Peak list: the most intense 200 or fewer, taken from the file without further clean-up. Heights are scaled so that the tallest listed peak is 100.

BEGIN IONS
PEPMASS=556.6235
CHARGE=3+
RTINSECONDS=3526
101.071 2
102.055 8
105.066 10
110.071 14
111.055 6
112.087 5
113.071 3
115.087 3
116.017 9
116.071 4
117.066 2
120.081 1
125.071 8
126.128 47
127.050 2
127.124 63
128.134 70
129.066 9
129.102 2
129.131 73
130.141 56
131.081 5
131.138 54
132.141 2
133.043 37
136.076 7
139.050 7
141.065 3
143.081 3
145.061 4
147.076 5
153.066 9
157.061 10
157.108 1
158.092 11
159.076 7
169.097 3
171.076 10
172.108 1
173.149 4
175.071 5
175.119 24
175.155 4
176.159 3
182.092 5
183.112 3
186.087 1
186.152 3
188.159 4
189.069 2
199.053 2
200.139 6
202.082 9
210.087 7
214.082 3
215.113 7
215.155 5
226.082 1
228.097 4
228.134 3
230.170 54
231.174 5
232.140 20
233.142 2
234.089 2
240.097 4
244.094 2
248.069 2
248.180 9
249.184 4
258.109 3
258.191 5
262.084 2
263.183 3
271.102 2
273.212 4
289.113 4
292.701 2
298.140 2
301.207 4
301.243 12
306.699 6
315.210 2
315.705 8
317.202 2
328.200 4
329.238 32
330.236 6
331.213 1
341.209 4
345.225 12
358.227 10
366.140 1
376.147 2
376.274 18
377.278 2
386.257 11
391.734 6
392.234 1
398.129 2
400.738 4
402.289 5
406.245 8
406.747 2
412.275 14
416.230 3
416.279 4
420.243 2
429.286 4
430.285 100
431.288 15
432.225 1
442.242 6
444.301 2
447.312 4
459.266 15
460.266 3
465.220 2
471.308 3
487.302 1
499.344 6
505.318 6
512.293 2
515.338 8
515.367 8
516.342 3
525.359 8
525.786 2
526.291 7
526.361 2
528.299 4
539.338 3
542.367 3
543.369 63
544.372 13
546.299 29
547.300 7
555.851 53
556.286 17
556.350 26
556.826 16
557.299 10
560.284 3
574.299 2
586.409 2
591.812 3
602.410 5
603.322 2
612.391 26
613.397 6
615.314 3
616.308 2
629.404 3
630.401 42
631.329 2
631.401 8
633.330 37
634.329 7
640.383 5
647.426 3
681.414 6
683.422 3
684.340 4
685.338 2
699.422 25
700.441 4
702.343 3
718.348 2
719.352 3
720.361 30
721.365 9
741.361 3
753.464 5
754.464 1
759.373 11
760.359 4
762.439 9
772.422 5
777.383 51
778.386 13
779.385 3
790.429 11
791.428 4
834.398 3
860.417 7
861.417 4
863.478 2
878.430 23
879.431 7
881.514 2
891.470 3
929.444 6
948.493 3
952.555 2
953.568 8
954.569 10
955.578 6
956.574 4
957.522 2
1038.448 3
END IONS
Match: [+229.1629]-VTISC[+57.0215]TGSSSNIGR [high, 99%]
Modifications: a TMT 6/10/11-plex tag on the N-terminus and carbamidomethylation on C5
Theoretical neutral mass: 1666.8511 Da
Bonds covered: 13 of 13
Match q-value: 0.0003
Protein match: Ig lambda variable (A0A291NHA5)
Location: 37-50
Precursor neutral mass: 1666.849 Da
Order not shown by the fragments: none
Fragment matches: 112.087 = immonium R-NH3, 117.066 = int(GS-CO), 126.128 = tag reporter, 127.050 = int(GS-H2O), 127.124 = tag reporter, 128.134 = tag reporter, 129.131 = tag reporter, 130.141 = tag reporter, 131.081 = int(TG-CO), 131.138 = tag reporter, 132.141 = tag reporter isotope, 133.043 = immonium C(cam), 141.065 = int(TG-H2O), 145.061 = int(GS), 147.076 = int(SS-CO), 157.061 = int(SS-H2O), 157.108 = y1-H2O, 158.092 = y1-NH3, 159.076 = int(TG), 175.071 = int(SS), 175.119 = y1, 200.139 = int(NI-CO), 202.082 = int(SN), 215.113 = y2-NH3, 228.134 = int(NI), 230.170 = whole tag, 231.174 = whole tag isotope, 232.140 = y2, 233.142 = y2 isotope, 234.089 = int(C[+57.0215]T-CO), 248.069 = int(SC[+57.0215]), 262.084 = int(C[+57.0215]T), 271.102 = int(SSN-H2O), 289.113 = int(SSN), 301.243 = a1, 328.200 = y3-NH3, 329.238 = b1, 345.225 = y3, 376.147 = int(SSSN), 402.289 = a2, 412.275 = b2-H2O, 430.285 = b2, 431.288 = b2 isotope, 442.242 = y4-NH3, 459.266 = y4, 460.266 = y4 isotope, 525.359 = b3-H2O, 526.361 = b3-H2O isotope, 543.369 = b3, 544.372 = b3 isotope, 546.299 = y5, 547.300 = y5 isotope, 602.410 = a4, 612.391 = b4-H2O, 613.397 = b4-H2O isotope, 615.314 = y6-H2O, 616.308 = y6-NH3, 630.401 = b4, 631.401 = b4 isotope, 633.330 = y6, 634.329 = y6 isotope, 720.361 = y7, 721.365 = y7 isotope, 759.373 = y8-H2O, 760.359 = y8-NH3, 762.439 = a5, 772.422 = b5-H2O, 777.383 = y8, 778.386 = y8 isotope, 779.385 = y8 2nd isotope, 790.429 = b5, 791.428 = b5 isotope, 860.417 = y9-H2O, 861.417 = y9-H2O isotope, 878.430 = y9, 879.431 = y9 isotope, 948.493 = b7

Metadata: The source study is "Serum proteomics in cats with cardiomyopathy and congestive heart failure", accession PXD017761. Origin (species): Felis catus. The study looks for serum protein biomarkers of feline primary cardiomyopathy with congestive heart failure. Serum from cats with cardiomyopathy and congestive heart failure, cats with asymptomatic cardiomyopathy and healthy cats was compared by TMT-based quantitative proteomics. Each run is a TMT sixplex pool of five samples plus a pooled internal standard. Conditions of this sample: material: serum. Digestion of the proteins employed trypsin. Instrument: Q Exactive.